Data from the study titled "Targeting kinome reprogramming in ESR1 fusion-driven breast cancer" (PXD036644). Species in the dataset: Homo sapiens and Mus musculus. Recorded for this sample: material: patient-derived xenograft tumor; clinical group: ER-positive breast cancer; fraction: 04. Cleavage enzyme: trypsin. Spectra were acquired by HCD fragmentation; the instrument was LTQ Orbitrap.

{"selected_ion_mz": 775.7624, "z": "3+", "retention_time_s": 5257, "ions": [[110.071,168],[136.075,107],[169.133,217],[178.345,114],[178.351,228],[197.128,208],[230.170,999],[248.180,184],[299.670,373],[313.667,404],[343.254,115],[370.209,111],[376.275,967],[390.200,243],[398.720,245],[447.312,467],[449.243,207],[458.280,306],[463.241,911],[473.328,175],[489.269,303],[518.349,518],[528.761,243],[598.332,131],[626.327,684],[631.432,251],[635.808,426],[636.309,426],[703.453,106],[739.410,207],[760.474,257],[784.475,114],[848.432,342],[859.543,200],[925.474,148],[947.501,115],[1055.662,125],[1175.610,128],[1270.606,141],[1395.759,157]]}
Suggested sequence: [+229.1629]-C[+57.0215]VHIGEMVDPVVELAAK[+229.1629] (high)
Calculated mass: 2324.2638 Da | Precursor error: +0.7 ppm | Matched intensity: 76% | Protein match: Protein Tob2 (TOB2, Q14106) | Residues: 57-73 | Taxon: Homo sapiens
Ion assignments:
110.071: imm(H)
169.133: int(PV-CO)
197.128: int(PV)
230.170: intact tag
313.667: b3++
370.209: b4++
376.275: y1
390.200: b1
398.720: b5++
447.312: y2
463.241: b6++
489.269: b2
518.349: y3
528.761: b7++
598.332: a3
626.327: b3
631.432: y4
635.808: b9++
636.309: b9++ 13C
739.410: b4
760.474: y5
859.543: y6
925.474: b6
1055.662: y8
1270.606: b9